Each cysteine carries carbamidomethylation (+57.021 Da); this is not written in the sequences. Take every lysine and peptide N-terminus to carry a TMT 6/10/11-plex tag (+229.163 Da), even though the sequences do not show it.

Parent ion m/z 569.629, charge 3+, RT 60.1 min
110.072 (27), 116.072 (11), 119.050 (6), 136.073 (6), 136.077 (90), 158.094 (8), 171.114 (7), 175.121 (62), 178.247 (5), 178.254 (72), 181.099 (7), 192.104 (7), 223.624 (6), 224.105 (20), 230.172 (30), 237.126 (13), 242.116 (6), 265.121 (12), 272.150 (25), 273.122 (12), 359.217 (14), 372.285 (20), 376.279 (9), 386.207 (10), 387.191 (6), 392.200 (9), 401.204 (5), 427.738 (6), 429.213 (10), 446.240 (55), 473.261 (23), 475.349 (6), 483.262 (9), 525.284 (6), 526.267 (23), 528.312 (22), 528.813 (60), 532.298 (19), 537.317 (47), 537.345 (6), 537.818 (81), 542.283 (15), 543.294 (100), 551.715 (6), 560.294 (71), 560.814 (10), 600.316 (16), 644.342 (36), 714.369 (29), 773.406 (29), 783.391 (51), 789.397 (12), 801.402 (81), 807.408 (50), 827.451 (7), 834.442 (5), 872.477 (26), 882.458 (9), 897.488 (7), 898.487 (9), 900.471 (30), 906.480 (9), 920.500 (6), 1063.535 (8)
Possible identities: {"ENSPGSVYTPPSSR": "99%"}
Modifications: only the fixed ones
Cleavages seen: 10 of 13
Source protein: Peptidase U62 modulator of DNA gyrase (Dhaf_4087, B8FT80)
Position in protein: 44-57
Species: Desulfitobacterium hafniense
Measured neutral mass: 1705.865 Da
Fragment ions:
543.294  y5
136.077  imm. Y
801.402  b6
560.294  b3
175.121  y1
446.240  y4
783.391  b6-H2O
807.408  y7
644.342  y6
900.471  b7
230.172  cleaved tag
773.406  a6
714.369  b5
872.477  a7
272.150  y5^2+
526.267  y5-NH3
473.261  b2
224.105  internal SPG-H2O
532.298  a3
542.283  b3-H2O
359.217  b1
237.126  internal YT-CO
789.397  y7-H2O
265.121  internal YT
429.213  y4-NH3
906.480  y8
882.458  b7-H2O
158.094  y1-NH3
1063.535  b8
223.624  y4^2+
525.284  y5-H2O
242.116  internal SPG

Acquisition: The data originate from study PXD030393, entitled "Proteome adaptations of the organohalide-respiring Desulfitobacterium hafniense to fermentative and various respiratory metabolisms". Species sampled: Desulfitobacterium hafniense DCB-2. Sample details: strain: DCB-2; material: cells; extract: OFF-Gel peptide fraction; fraction: 08. Digestion of the proteins employed trypsin. Recorded with HCD fragmentation (instrument: Orbitrap Fusion Lumos).